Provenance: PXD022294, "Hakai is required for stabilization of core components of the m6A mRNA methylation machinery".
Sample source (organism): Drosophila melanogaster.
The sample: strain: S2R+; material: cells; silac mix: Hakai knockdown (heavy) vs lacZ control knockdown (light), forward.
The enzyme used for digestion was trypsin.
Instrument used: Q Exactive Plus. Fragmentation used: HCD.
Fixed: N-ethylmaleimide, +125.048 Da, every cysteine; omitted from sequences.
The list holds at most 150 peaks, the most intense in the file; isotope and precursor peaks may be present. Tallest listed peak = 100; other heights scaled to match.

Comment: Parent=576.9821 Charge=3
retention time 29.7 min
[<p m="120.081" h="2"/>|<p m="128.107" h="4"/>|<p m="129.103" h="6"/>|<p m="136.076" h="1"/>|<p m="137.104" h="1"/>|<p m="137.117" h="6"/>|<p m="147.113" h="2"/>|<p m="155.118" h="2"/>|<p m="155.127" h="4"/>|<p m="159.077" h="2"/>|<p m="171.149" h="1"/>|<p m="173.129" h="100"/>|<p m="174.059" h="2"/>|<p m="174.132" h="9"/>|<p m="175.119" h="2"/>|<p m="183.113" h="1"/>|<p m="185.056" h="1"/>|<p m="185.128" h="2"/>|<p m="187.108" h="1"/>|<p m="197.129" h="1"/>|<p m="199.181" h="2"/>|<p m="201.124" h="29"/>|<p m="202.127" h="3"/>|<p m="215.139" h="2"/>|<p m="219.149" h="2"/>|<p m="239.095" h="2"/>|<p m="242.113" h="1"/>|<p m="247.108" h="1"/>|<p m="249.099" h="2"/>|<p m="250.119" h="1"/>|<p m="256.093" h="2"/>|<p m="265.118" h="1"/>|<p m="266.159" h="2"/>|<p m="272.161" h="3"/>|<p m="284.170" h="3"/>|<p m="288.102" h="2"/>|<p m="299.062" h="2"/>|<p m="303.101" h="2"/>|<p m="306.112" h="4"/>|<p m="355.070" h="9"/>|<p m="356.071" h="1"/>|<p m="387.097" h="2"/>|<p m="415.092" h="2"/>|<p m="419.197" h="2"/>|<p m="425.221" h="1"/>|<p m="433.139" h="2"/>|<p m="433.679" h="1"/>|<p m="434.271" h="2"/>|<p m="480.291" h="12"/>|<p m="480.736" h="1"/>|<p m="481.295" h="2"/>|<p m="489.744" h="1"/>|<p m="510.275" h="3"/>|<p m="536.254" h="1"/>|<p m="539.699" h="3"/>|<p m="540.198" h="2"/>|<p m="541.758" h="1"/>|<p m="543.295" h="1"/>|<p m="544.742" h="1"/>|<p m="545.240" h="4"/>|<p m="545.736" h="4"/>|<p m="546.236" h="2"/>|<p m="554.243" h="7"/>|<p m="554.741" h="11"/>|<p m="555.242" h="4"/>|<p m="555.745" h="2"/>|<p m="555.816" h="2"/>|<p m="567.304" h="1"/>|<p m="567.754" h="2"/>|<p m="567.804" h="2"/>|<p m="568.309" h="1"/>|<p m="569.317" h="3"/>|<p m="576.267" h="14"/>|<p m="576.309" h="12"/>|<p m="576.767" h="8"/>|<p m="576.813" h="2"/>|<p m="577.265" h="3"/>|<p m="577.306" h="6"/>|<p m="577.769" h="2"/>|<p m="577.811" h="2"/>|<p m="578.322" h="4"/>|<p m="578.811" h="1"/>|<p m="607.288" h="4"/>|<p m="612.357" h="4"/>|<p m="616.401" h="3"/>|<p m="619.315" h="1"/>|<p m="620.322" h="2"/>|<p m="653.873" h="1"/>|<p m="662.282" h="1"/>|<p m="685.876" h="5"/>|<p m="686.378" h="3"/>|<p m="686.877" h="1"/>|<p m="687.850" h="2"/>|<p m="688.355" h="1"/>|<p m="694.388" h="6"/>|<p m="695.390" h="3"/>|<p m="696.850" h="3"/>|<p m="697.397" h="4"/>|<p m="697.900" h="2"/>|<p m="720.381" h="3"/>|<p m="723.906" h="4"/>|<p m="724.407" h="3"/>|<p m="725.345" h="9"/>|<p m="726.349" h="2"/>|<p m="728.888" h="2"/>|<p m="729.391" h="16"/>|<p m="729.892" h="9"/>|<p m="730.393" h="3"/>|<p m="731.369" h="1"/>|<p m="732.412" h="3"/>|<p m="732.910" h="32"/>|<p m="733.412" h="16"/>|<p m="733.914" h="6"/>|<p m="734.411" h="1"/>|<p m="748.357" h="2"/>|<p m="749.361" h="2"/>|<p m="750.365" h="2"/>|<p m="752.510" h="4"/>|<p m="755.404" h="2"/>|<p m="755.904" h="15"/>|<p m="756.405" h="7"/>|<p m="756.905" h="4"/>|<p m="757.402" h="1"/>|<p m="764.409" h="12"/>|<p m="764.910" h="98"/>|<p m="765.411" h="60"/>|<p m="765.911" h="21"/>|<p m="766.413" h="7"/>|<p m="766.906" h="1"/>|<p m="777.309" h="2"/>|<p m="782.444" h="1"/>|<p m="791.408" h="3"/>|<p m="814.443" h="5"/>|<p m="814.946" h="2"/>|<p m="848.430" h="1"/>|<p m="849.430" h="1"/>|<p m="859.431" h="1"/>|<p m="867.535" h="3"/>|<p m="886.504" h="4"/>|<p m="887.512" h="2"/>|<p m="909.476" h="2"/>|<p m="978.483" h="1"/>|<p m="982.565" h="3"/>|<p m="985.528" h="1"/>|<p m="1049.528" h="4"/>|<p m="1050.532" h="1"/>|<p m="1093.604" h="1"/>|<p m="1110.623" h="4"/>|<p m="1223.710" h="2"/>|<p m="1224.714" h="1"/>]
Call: TVASM(+15.99)IQDDK(+8.01)K(+8.01)PVEK(+8.01)
Est. probability: 99%
Formula: C54[13C]18H125N13[15N]6O26S | Monoisotopic mass: 1727.9190 Da | Error: +3.2 ppm | Intensity explained: 67% | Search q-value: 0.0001 | Source protein: Signal recognition particle receptor subunit alpha homolog (SrpRalpha, Q9U5L1) | Protein positions: 143-157 | Taxon: Drosophila melanogaster | Neutral mass: 1727.924 Da
Peak identities:
137.12  y1-H2O
155.13  y1
159.08  internal AS
173.13  a2
174.13  a2 isotope
183.11  b2-H2O
197.13  internal PV
201.12  b2
202.13  b2 isotope
266.16  y2-H2O
272.16  b3
284.17  y2
288.10  internal ASM(+15.99)-H2O
306.11  internal ASM(+15.99)
419.20  internal ASM(+15.99)I
434.27  y7++
480.29  y4
481.30  y4 isotope
510.28  y13+++
543.30  y14+++
555.82  y9++
612.36  y10++
616.40  y5
619.32  b6
653.87  y11-CH4SO++
685.88  y11++
686.38  y11++ isotope
686.88  y11++ 2nd isotope
697.40  y12-CH4SO++
697.90  y12-CH4SO++ isotope
720.38  y12-H2O++
729.39  y12++
729.89  y12++ isotope
730.39  y12++ 2nd isotope
732.91  y13-CH4SO++
733.41  y13-CH4SO++ isotope
733.91  y13-CH4SO++ 2nd isotope
734.41  y13-CH4SO++ 3rd isotope
752.51  y6
755.90  y13-H2O++
756.41  y13-H2O++ isotope
756.91  y13-H2O++ 2nd isotope
757.40  y13-H2O++ 3rd isotope
764.91  y13++
765.41  y13++ isotope
765.91  y13++ 2nd isotope
766.41  y13++ 3rd isotope
782.44  y14-CH4SO++
814.44  y14++
814.95  y14++ isotope
867.54  y7
982.57  y8
1093.60  y9-NH3
1110.62  y9
1223.71  y10
1224.71  y10 isotope